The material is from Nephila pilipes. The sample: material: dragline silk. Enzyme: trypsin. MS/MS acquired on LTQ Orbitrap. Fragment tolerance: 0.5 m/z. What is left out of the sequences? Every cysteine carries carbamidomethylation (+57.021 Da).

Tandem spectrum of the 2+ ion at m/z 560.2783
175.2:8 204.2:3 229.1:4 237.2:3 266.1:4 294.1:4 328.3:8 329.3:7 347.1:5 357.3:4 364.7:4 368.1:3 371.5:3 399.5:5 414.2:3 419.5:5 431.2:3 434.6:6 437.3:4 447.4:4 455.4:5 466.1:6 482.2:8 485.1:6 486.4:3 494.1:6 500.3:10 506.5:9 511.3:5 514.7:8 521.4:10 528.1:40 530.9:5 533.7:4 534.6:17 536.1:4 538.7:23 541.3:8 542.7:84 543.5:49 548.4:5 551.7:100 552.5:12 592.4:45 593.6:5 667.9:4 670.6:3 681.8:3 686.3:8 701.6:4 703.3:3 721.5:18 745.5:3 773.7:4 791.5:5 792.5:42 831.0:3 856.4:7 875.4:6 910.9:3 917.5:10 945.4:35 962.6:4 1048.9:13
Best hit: GNRAEASSTAR
Match confidence: 0.99
Not ruled out: n/a
Modified residues: none | Theoretical neutral mass: 1118.5428 Da | Protein's organism: Nephila pilipes | Neutral mass: 1118.542 Da | Order not fixed by the main ion series: G1-R3, S8-A10
What each peak is: 551.7: precursor-18^2, 592.4: y(6), 792.5: y(8), 528.1: b(5), 945.4: b(10), 721.5: y(7), 521.4: y(5), 917.5: a(10), 500.3: a(5), 175.2: y(1), 686.3: b(7), 328.3: b(3), 856.4: b(9)-18, 511.3: b(5)-17, 229.1: y(2)-17